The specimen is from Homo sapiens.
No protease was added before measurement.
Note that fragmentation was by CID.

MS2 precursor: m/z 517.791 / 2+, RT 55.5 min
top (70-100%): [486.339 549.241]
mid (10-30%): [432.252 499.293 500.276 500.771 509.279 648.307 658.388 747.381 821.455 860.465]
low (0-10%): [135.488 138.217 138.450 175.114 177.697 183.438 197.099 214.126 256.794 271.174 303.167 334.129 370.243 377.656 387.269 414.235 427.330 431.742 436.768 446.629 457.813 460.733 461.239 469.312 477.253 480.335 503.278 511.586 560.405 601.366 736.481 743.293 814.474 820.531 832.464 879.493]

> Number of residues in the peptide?
9 amino acid residues.

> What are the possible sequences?
GRYGDVVLR, almost certain

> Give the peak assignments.
214.126 (b2), 271.174 (y2-NH3), 370.243 (y3-NH3), 387.269 (y3), 469.312 (y4-NH3), 486.339 (y4), 509.279 (parent-NH3(2+)), 549.241 (b5), 601.366 (y5), 648.307 (b6), 658.388 (y6), 747.381 (b7), 821.455 (y7), 832.464 (a8), 860.465 (b8)

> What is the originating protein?
Transferrin receptor protein 2 (TFR2, Q9UP52), residues 644 to 652.

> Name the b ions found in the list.
b2, b5, b6, b7 and b8.